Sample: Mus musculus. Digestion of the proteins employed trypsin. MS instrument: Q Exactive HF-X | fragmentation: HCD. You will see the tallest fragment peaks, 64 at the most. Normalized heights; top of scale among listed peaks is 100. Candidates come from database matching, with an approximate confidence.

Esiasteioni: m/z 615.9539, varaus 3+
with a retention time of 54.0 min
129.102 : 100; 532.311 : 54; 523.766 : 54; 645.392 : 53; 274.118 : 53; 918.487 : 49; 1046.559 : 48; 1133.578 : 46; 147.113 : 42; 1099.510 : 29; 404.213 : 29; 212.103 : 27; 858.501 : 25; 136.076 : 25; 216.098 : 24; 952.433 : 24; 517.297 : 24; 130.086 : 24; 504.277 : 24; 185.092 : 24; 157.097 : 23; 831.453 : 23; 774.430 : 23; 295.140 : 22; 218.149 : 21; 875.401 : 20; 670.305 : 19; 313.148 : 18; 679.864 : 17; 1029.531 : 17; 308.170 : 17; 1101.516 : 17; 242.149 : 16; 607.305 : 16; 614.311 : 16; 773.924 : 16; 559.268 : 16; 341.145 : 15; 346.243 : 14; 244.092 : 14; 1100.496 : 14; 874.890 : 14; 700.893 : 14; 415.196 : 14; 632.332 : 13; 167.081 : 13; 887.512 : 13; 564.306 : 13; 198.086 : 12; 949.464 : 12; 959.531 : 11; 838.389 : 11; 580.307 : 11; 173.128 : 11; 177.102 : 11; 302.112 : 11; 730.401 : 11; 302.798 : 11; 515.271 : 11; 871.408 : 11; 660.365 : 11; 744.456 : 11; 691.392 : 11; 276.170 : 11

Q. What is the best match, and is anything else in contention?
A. PNEMFKFNEENYGVK
How sure: 0.99
Lower-ranked matches: none

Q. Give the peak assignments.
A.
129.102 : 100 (y1-H2O); 532.311 : 54 (?); 523.766 : 54 (?); 645.392 : 53 (?); 274.118 : 53 (?); 918.487 : 49 (?); 1046.559 : 48 (?); 1133.578 : 46 (?); 147.113 : 42 (y1); 1099.510 : 29 (y9); 404.213 : 29 (?); 212.103 : 27 (b2); 858.501 : 25 (?); 136.076 : 25 (immonium Y); 216.098 : 24 (?); 952.433 : 24 (y8); 517.297 : 24 (?); 130.086 : 24 (y1-NH3); 504.277 : 24 (?); 185.092 : 24 (?); 157.097 : 23 (?); 831.453 : 23 (?); 774.430 : 23 (?); 295.140 : 22 (?); 218.149 : 21 (?); 875.401 : 20 (?); 670.305 : 19 (?); 313.148 : 18 (a3); 679.864 : 17 (?); 1029.531 : 17 (?); 308.170 : 17 (?); 1101.516 : 17 (?); 242.149 : 16 (?); 607.305 : 16 (?); 614.311 : 16 (y10++); 773.924 : 16 (?); 559.268 : 16 (?); 341.145 : 15 (b3); 346.243 : 14 (?); 244.092 : 14 (?); 1100.496 : 14 (?); 874.890 : 14 (y14++); 700.893 : 14 (?); 415.196 : 14 (?); 632.332 : 13 (?); 167.081 : 13 (?); 887.512 : 13 (?); 564.306 : 13 (?); 198.086 : 12 (?); 949.464 : 12 (?); 959.531 : 11 (?); 838.389 : 11 (y7); 580.307 : 11 (y5); 173.128 : 11 (?); 177.102 : 11 (?); 302.112 : 11 (?); 730.401 : 11 (?); 302.798 : 11 (?); 515.271 : 11 (?); 871.408 : 11 (?); 660.365 : 11 (?); 744.456 : 11 (?); 691.392 : 11 (?); 276.170 : 11 (?)

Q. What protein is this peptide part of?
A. Ataxin-2-like protein (Atxn2l, Q7TQH0), residues 251 to 265.

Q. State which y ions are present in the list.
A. y1, y5, y7, y8, y9, y10 and y14.